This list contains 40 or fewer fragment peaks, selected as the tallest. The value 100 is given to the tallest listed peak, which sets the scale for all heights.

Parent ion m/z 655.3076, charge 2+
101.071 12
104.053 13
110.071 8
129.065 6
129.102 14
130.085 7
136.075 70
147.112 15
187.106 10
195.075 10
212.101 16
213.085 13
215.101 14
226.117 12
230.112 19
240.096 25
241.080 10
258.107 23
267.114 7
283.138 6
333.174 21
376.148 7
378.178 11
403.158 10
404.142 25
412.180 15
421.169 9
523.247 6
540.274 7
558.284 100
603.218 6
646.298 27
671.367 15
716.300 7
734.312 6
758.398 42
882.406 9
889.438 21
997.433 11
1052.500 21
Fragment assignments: y1 at 147.112, y3 at 333.174, y5 at 558.284, y6 at 671.367, y7 at 758.398, y8 at 889.438, y9 at 1052.500, b2 at 258.107, b3 at 421.169, y1-18 at 129.102, y1-17 at 130.085, y5-18 at 540.274, b2-18 at 240.096, b2-17 at 241.080, b3-18 at 403.158, b3-17 at 404.142, b6-18 at 734.312, a1 at 101.071, a2 at 230.112, parent-18^2+ at 646.298, int PQ at 226.117, int PQG at 283.138, int PQGE at 412.180, M immonium at 104.053, Y immonium at 136.075
Putative IDs: {"QEYMSLPQGEK": "99%"}
PTMs: none
Formula: C56H88N14O20S
Theoretical neutral mass: 1308.6020 Da
Explained intensity: 79%
Source protein: Glutamine synthetase (LOC115592361, A0A671YVC0)
Location: 16-26
Protein's organism: Sparus aurata

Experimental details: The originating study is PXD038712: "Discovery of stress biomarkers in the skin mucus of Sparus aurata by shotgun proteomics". The sample was taken from Sparus aurata. Experimental condition: material: skin mucus; treatment: hypoxia. The peptides result from digestion with trypsin. Mass spectrometer: Q Exactive.